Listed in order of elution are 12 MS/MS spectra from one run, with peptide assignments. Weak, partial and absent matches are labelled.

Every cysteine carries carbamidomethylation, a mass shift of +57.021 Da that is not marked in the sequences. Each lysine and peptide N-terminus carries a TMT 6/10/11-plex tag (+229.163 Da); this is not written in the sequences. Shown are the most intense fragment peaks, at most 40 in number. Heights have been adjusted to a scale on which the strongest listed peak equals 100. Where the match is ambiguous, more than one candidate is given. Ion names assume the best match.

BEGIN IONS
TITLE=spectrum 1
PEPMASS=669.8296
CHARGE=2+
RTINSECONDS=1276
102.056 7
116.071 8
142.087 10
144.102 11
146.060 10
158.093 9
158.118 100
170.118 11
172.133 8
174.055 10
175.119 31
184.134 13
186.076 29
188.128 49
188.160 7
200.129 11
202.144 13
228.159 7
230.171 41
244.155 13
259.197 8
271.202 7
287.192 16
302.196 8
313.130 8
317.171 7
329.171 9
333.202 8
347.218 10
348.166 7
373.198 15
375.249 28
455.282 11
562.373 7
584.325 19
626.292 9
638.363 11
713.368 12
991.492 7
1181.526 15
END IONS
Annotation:
175.119,y1 +R
626.292,y5
287.192,b1 +G
455.282,b3 +PA
584.325,b4 +E
713.368,b5 +E
158.093,y1-NH3
348.166,y2-NH3
259.197,a1
102.056,immonium E
230.171,tag ion
Assignment: GPAEESSSW[Trp->Kynurenin]R
Certainty: probable
Theoretical neutral mass: 1337.6414 Da; Intensity explained: 28%; Bond coverage: 5 of 9; Taxon: Mus musculus

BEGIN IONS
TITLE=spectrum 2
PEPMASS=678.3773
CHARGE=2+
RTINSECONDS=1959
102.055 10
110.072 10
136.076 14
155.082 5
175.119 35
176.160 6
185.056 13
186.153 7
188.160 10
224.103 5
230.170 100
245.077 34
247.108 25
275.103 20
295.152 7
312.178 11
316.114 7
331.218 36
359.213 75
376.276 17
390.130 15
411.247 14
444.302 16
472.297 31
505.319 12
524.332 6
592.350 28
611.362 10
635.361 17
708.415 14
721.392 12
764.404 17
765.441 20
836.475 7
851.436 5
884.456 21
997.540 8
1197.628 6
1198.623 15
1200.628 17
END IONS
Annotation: -
Assignment: no reliable match

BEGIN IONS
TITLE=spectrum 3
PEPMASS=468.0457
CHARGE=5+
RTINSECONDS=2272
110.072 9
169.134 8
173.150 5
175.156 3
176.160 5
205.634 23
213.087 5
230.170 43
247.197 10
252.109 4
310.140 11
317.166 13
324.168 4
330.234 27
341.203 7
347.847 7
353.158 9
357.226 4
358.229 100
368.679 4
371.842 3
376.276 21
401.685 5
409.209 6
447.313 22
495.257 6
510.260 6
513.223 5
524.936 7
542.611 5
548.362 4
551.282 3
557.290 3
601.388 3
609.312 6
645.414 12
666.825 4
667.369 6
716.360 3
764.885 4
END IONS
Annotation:
376.276,y1 +K
447.313,y2 +A
548.362,y3 +T
645.414,y4 +P
524.936,y12+++
557.290,y13+++ +P
358.229,b1 +Q
667.369,b4 +PPD
330.234,a1
213.087,int PD
252.109,int HN
310.140,int PPD
409.209,int DPPV
110.072,immonium H
230.170,tag ion
Assignment: QPPDPPVDVEVHNPTAK with a calcium ion in place of two protons (+37.947 Da) (unlocalised)
Certainty: possible

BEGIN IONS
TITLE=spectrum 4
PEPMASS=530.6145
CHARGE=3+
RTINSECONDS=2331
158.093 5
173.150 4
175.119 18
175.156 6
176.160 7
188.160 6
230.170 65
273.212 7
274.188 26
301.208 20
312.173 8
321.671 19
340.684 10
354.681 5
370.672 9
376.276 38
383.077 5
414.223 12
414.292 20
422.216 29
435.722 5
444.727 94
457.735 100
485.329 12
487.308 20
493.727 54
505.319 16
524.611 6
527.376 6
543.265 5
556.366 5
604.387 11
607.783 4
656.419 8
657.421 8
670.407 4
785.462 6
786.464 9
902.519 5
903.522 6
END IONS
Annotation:
376.276,y1 +K
505.319,y2 +E
604.387,y3 +V
301.208,b1 +A
414.292,b2 +L
485.329,b3 +A
556.366,b4 +A
670.407,b6 +GG
487.308,y2-H2O
370.672,y4-NH3++
273.212,a1
524.611,parent-H2O+++
230.170,tag ion
Assignment: ALAAGGYDVEK + a calcium ion in place of two protons (+37.947 Da) (site open)
Certainty: probable

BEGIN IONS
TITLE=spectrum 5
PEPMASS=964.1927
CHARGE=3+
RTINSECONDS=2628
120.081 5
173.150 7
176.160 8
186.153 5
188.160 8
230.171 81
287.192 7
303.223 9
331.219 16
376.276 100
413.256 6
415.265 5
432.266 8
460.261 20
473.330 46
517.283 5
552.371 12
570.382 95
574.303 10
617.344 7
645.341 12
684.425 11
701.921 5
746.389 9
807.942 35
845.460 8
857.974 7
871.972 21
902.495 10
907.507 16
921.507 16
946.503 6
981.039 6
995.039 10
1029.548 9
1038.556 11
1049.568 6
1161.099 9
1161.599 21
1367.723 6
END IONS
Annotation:
376.276,y1 +K
473.330,y2 +P
570.382,y3 +P
684.425,y4 +N
902.495,y6 +SM
1049.568,y7 +F
331.219,b1 +T
460.261,b2 +E
517.283,b3 +G
574.303,b4 +G
645.341,b5 +A
746.389,b6 +T
845.460,b7 +V
946.503,b8 +T
701.921,b10++ +VK
807.942,b12++ +DD[Dehydrated]
871.972,b13++ +Q
921.507,b14++ +V
995.039,b15++ +F
1038.556,b16++ +S
1161.099,b18++ +MN
552.371,y3-H2O
1029.548,b16-H2O++
303.223,a1
432.266,a2
617.344,a5
120.081,immonium F
230.171,tag ion
1161.599,b18++ 13C
Assignment: TEGGATVTVKDD[Dehydrated]QVFSMNPPK
Certainty: possible
Not ruled out: TEGGATVTVKD[Dehydrated]DQVFSMNPPK - possible
Taxon: Mus musculus

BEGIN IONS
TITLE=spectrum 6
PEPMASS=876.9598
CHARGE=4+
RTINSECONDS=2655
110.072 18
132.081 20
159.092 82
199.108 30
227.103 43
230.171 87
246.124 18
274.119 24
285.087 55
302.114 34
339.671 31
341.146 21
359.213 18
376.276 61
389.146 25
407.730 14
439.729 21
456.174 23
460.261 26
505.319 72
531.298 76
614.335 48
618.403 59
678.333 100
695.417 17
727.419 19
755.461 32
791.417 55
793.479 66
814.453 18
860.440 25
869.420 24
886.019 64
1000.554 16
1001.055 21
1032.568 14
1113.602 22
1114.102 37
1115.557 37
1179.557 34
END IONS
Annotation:
376.276,y1 +K
505.319,y2 +E
618.403,y3 +I
755.461,y4 +H
1032.568,y6 +NY
695.417,y7++ +K
793.479,y9++ +PV
886.019,y12++ +GGA
1000.554,y14++ +ND
1113.602,y16++ +PE
359.213,b1 +E
460.261,b2 +T
531.298,b3 +A
678.333,b4 +M[Oxidation]
791.417,b5 +L
1179.557,b8 +SWD
614.335,b4-CH4SO
727.419,b5-CH4SO
814.453,b6-CH4SO
860.440,b6-H2O
1115.557,b8-CH4SO
199.108,int PE-CO
227.103,int PE
246.124,int SW-CO
274.119,int SW
302.114,int WD
341.146,int PEN
389.146,int SWD
456.174,int PEND
110.072,immonium H
159.092,immonium W
230.171,tag ion
1001.055,y14++ 13C
1114.102,y16++ 13C
Assignment: ETAM[Oxidation]LSWDVPENDGGAPVKNYHIEK with an M+1 precursor
Certainty: confident
Theoretical neutral mass: 3502.8011 Da; Intensity explained: 89%; Bond coverage: 16 of 24; Taxon: Mus musculus

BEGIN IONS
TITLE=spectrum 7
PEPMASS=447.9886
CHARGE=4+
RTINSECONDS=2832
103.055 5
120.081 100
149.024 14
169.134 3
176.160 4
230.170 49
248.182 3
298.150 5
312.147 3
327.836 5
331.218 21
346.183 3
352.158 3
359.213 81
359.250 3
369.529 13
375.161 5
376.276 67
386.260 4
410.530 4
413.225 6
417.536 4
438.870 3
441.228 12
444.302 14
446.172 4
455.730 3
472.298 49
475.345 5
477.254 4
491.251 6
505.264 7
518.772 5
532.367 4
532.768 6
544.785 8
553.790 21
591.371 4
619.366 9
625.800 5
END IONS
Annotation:
376.276,y1 +K
475.345,y2 +V
532.367,y3 +G
359.213,b1 +E
472.298,b2 +L
619.366,b3 +F
359.250,y1-NH3
331.218,a1
444.302,a2
591.371,a3
120.081,immonium F
230.170,tag ion
Assignment: ELFPVQM[Oxidation]EGVK plus a calcium ion in place of two protons (+37.947 Da), site not determined
Certainty: likely
Not ruled out: ELFP[Oxidation]VQMEGVK + a calcium ion in place of two protons (+37.947 Da) (site open) - unlikely
Taxon: Mus musculus

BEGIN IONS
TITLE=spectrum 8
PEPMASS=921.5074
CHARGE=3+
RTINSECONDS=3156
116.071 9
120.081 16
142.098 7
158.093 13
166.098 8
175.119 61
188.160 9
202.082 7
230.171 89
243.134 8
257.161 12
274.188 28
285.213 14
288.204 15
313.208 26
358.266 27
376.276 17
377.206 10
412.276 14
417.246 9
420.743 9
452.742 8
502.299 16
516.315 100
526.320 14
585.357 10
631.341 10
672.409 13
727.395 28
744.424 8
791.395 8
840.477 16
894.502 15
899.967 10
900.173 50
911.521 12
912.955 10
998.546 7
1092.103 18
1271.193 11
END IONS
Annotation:
175.119,y1 +R
274.188,y2 +V
417.246,y3 +E[Methyl]
516.315,y4 +V
631.341,y5 +D
744.424,y6 +I
672.409,y9++ +LKE
894.502,y13++
377.206,b1 +M[Oxidation]
791.395,b5
158.093,y1-NH3
257.161,y2-NH3
727.395,y6-NH3
412.276,b2-CH4SO
526.320,b3-CH4SO
840.477,b6-CH4SO
911.521,b7-CH4SO
998.546,b8-CH4SO
900.173,parent-CH4SO+++
202.082,int NS
243.134,int EL
230.171,tag ion
Assignment: M[Oxidation]VNSNLASVEELKEIDVE[Methyl]VR
Certainty: probable
Theoretical neutral mass: 2761.4937 Da; Intensity explained: 69%; Bond coverage: 10 of 19; Taxon: Mus musculus

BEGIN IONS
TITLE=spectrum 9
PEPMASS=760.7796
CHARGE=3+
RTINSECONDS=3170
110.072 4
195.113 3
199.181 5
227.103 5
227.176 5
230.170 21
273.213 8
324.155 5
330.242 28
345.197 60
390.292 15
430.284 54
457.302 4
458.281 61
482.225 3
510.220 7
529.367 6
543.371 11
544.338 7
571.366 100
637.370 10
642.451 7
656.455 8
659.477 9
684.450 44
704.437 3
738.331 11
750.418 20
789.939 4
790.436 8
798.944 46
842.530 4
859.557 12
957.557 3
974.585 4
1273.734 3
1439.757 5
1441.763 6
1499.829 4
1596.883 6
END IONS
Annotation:
659.477,y3 +LR[Methyl]K
330.242,y3++
859.557,y5 +AE
430.284,y5++
974.585,y6 +D
544.338,y7++ +L
1273.734,y9 +GE
637.370,y9++
1499.829,y11 +PE
750.418,y11++
1596.883,y12 +P
798.944,y12++
345.197,b1 +D
458.281,b2 +I
571.366,b3 +L
684.450,b4 +I
529.367,y2-NH3
642.451,y3-NH3
842.530,y5-NH3
957.557,y6-NH3
789.939,y12-H2O++
790.436,y12-NH3++
543.371,a3
656.455,a4
195.113,int PP
199.181,int IL-CO
227.103,int PE
227.176,int IL
324.155,int PPE
510.220,int PPEGE
230.170,tag ion
Assignment: DILIPPEGELDAELR[Methyl]K
Certainty: probable
Theoretical neutral mass: 2279.3142 Da; Intensity explained: 91%; Bond coverage: 10 of 15; Taxon: Mus musculus

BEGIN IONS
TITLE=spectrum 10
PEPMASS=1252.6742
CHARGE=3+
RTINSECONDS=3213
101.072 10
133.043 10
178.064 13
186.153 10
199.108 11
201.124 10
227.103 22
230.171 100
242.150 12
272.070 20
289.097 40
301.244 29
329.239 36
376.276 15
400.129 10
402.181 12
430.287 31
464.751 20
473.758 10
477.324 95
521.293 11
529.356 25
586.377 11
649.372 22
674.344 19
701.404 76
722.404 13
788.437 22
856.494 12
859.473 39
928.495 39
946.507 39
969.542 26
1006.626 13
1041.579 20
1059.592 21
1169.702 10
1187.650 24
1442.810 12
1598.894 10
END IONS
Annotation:
376.276,y1 +K
477.324,y2 +T
649.372,y4 +GD
1006.626,y5 +K
1169.702,y6 +Y
1442.810,y8 +SW
1598.894,y10 +GV
856.494,y11++ +I
969.542,y13++ +PE
329.239,b1 +V
430.287,b2 +T
529.356,b3 +V
586.377,b4 +G
701.404,b5 +D
788.437,b6 +S
859.473,b7 +A
946.507,b8 +S
1059.592,b9 +L
1187.650,b10 +Q
928.495,b8-H2O
1041.579,b9-H2O
301.244,a1
199.108,int TP
201.124,int TV
227.103,int PE
242.150,int LQ
289.097,int QC
402.181,int LQC
101.072,immonium Q
133.043,immonium C(cam)
230.171,tag ion
Assignment: VTVGDSASLQCQLAGTPEIGVSWYKGDTK with an M+1 precursor
Certainty: confident
Theoretical neutral mass: 3753.9856 Da; Intensity explained: 87%; Bond coverage: 19 of 28; Taxon: Mus musculus

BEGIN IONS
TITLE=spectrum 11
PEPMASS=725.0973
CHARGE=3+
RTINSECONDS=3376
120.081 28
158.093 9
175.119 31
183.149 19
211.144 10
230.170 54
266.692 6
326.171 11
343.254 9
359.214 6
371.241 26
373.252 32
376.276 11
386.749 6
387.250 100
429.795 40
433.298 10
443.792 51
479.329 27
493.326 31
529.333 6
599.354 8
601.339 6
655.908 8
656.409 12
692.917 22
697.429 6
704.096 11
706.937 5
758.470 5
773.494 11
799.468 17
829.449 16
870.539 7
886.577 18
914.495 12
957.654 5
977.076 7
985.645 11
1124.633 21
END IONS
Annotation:
175.119,y1 +R
773.494,b3 +KGE
387.250,b3++
886.577,b4 +L
443.792,b4++
985.645,b5 +V
493.326,b5++
655.908,b8++ +PLD
158.093,y1-NH3
371.241,y3-CH4SO
599.354,y5-CH4SO
799.468,y7-CH4SO
914.495,y8-CH4SO
1124.633,y10-CH4SO
697.429,b9-H2O++
957.654,a5
326.171,int PLD
230.170,tag ion
656.409,b8++ 13C
Assignment: KGELVPLDTVLDM[Oxidation]LR
Certainty: possible

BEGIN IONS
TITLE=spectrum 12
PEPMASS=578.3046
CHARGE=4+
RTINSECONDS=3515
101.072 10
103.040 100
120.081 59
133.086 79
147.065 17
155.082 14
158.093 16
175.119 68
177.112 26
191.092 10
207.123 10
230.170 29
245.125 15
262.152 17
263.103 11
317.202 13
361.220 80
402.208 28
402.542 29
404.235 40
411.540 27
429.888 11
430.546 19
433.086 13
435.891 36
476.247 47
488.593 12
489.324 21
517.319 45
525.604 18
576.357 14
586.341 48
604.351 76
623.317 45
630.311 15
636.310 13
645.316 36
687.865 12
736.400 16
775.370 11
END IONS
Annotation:
175.119,y1 +R
262.152,y2 +S
361.220,y3 +V
476.247,y4 +D
623.317,y5 +F
736.400,y6 +I
317.202,b1 +S
404.235,b2 +S
517.319,b3 +I
604.351,b4 +S
158.093,y1-NH3
245.125,y2-NH3
586.341,b4-H2O
489.324,a3
576.357,a4
155.082,int PG
263.103,int FD
101.072,immonium Q
120.081,immonium F
230.170,tag ion
Assignment: SSISIPGPPETLQIFDVSR, carrying a potassium ion in place of a proton (+37.956 Da) at an undetermined site
Certainty: probable
Taxon: Mus musculus

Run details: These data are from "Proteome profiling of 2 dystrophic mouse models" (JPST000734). The specimen is from Mus musculus. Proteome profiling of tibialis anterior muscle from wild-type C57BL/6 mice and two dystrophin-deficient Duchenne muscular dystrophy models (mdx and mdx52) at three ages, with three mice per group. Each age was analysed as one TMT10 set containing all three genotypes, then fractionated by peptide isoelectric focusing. Recorded for this sample: strain: C57BL/6 background; material: tibialis anterior muscle; health: mixed: healthy and Duchenne muscular dystrophy models; multiplexed genotypes: wild type, mdx, mdx52 (3 mice each); fraction: IEF fraction 48. The digesting enzyme was trypsin. Acquisition details: instrument Q Exactive, fragmentation HCD.